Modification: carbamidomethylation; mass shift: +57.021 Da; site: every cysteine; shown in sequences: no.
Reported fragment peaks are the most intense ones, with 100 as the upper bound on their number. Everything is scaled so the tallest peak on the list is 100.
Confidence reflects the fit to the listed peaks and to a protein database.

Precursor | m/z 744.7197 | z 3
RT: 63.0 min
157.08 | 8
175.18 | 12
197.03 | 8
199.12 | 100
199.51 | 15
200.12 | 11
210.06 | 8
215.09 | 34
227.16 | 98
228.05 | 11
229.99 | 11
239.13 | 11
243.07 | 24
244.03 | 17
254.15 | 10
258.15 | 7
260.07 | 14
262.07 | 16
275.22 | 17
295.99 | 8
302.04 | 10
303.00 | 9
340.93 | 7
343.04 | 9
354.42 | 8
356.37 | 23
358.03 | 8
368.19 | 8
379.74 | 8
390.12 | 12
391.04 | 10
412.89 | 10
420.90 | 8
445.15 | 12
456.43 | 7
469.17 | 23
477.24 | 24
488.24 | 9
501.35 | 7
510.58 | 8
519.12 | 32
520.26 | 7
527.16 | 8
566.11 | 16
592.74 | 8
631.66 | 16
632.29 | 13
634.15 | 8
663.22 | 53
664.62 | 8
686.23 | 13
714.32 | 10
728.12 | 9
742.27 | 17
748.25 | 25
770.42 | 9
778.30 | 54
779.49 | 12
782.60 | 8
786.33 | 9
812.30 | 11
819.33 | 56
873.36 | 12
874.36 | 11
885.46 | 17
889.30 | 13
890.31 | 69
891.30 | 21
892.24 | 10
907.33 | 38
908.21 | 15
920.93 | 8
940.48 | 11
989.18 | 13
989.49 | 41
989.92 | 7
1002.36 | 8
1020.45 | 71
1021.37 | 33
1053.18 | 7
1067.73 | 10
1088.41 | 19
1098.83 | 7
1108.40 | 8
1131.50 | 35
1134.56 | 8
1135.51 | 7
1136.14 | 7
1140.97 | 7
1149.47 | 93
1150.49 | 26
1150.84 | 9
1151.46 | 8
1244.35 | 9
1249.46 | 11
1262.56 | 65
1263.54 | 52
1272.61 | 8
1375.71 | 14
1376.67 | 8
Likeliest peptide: GLKPGVAYVVCVVAANDAGESR
Confidence: high
Other candidates: none in contention
Formula: C96H158N28O31S | Precursor mass error: +0.2 ppm | Matched intensity: 34% | Order taken from the database: G1-P4, V6-Y8, V10-V12, A18-E20
Fragment ions: y1 (175.18), y2 (262.07), y5 (519.12), y5++ (260.07), y6 (634.15), y7 (748.25), y8 (819.33), y9 (890.31), y10 (989.49), b4++ (199.12), b5++ (227.16), b8 (786.33), b9 (885.46), y1-H2O (157.08), b21-H2O++ (1020.45), a4 (368.19), y11 or y21++ (1088.41), y5 isotope (520.26), y9 isotope (891.30)

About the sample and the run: For digestion, trypsin was used. These are HCD spectra. Low-resolution MS/MS; allow 0.5 m/z on fragment masses.